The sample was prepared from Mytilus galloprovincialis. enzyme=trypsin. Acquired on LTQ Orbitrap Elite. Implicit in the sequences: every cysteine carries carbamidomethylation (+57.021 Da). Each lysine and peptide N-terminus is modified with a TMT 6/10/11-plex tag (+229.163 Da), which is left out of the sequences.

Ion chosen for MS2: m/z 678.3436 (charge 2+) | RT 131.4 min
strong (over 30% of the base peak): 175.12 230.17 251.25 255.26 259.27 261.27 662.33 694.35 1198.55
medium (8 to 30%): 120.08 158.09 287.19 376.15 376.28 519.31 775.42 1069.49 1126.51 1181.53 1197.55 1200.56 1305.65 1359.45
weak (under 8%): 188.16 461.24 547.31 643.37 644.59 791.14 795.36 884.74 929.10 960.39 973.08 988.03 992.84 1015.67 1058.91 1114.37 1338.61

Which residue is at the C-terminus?
It is arginine (R).

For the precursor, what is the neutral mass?
Mass (neutral) 1354.673 Da, computed as (m/z − 1.00728) × 2.

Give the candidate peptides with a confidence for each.
GPYDLFSGDR, probability 98%

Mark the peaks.
662.33 (b4) | 694.35 (y6) | 230.17 (cleaved tag) | 175.12 (y1) | 120.08 (F immonium) | 376.15 (int. PYD) | 775.42 (b5) | 1069.49 (y9) | 287.19 (b1) | 158.09 (y1-17) | 519.31 (a3) | 547.31 (b3)

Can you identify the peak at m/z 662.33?
At m/z 662.33 the ion is b4, which denotes the first 4 residues (GPYD), charge 1+.

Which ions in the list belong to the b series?
b1, b3, b4 and b5.

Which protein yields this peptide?
Uncharacterized protein (MGAL_10B088631, A0A8B6DYA7), residues 217 to 226 (shared; other genes: 1).